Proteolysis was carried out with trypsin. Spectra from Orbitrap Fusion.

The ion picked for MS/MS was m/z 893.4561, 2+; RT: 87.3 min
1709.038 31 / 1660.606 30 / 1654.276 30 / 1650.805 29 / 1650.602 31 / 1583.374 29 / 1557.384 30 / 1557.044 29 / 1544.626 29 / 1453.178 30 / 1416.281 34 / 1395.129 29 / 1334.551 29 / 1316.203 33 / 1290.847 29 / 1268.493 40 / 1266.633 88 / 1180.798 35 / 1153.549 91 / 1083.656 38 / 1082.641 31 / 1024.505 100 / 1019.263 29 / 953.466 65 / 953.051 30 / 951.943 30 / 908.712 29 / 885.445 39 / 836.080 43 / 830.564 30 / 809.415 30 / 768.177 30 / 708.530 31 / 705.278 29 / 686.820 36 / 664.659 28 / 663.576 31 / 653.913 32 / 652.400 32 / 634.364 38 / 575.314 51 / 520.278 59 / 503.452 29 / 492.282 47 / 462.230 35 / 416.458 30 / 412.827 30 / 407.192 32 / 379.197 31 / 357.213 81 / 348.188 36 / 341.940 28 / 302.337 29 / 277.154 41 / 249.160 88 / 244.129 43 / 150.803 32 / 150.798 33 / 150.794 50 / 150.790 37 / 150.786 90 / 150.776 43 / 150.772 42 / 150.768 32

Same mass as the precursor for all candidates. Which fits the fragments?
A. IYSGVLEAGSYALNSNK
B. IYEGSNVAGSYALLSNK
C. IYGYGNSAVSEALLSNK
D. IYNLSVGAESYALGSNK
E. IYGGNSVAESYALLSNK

The answer is A, IYSGVLEAGSYALNSNK. Ion matches (b and y): 10 for A, 2 for B, 2 for C, 2 for D and 2 for E.

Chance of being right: 99%
Fragment ions: 348.188 -> y3+; 462.230 -> y4+; 575.314 -> y5+; 809.415 -> y7+; 953.466 -> y9+; 1024.505 -> y10+; 1153.549 -> y11+; 1266.633 -> y12+; 277.154 -> b2+; 520.278 -> b5+; 244.129 -> y2-NH3+; 249.160 -> a2+; 492.282 -> a5+; 357.213 -> int(SGVL); 407.192 -> int(YSGV)